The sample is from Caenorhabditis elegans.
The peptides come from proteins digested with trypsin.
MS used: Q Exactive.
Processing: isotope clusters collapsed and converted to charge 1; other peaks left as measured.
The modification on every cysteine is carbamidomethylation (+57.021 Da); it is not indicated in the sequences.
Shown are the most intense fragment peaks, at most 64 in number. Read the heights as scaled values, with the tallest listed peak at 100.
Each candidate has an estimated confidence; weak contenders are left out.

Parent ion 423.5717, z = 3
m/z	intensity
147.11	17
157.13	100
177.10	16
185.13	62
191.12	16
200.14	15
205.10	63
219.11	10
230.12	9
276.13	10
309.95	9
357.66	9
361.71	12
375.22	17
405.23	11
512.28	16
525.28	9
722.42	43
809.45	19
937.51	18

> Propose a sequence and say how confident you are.
LAFGASPLHVEK, probability 99%

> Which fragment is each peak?
a2: 157.13
int(FG): 205.10
b2: 185.13
y6: 722.42
y7: 809.45
y9: 937.51
y1: 147.11
y3: 375.22
y4: 512.28
int(AF-28): 191.12
int(FG-28): 177.10
y6^2+: 361.71
y7^2+: 405.23
int(AF): 219.11
int(AFG): 276.13

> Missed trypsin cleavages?
No, none.

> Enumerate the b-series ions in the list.
b2.

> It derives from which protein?
dTDP-D-glucose 4,6-dehydratase (bus-5, Q20697), residues 43 to 54.